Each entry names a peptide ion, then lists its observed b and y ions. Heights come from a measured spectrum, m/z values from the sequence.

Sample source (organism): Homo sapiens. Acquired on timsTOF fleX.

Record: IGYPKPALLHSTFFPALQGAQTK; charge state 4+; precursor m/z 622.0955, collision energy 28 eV
316.672	39	y6^2+
373.214	32	y7^2+
447.256	18	y4
457.259	30	y9^2+
504.278	100	y5
589.340	38	b11^2+
632.336	57	y6
639.864	44	b12^2+
713.398	62	b13^2+
745.420	16	y7
786.932	62	b14^2+
816.457	27	y8
840.498	19	b8
870.977	64	b16^2+
913.510	41	y9
927.519	27	b17^2+
953.582	34	b9

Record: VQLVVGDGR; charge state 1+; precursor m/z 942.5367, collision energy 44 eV
232.140	23	y2
341.218	90	b3
440.287	100	b4
503.257	57	y5
602.326	22	y6
843.468	34	y8

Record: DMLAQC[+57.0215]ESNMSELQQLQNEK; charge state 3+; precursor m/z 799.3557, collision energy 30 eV
247.075	33	b2
276.155	33	y2
360.159	19	b3
390.198	30	y3
431.196	39	b4
444.233	4	y7^2+
500.775	100	y8^2+
518.257	38	y4
559.254	36	b5
565.296	35	y9^2+
608.812	31	y10^2+
631.341	36	y5
674.332	34	y11^2+
719.285	20	b6
759.400	79	y6
774.870	21	y13^2+
839.391	36	y14^2+
848.328	19	b7
887.458	15	y7
919.406	27	y15^2+
935.360	29	b8
983.436	70	y16^2+
1000.542	20	y8
1018.954	31	y17^2+
1049.403	24	b9
1075.496	13	y18^2+
1129.585	11	y9
1180.443	50	b10
1216.617	21	y10
1267.475	20	b11
1396.518	10	b12
1548.732	13	y13

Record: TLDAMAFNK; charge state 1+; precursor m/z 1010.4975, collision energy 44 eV
401.203	66	b4
479.261	76	y4
603.281	27	b6
610.302	54	y5
681.339	55	y6
750.349	88	b7
796.366	100	y7

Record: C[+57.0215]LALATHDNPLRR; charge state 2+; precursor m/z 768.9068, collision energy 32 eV
458.243	25	b4
655.400	100	y5
767.387	23	b7
770.427	79	y6
882.414	77	b8
907.486	50	y7

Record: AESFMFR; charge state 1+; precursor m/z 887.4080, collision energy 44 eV
288.119	100	b3
322.187	63	y2
566.228	86	b5
600.296	42	y4
687.328	50	y5
713.296	52	b6

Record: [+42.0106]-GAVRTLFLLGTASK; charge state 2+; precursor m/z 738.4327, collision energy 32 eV
463.251	55	y5
576.335	64	y6
689.419	100	y7
836.488	53	y8
1206.720	24	y11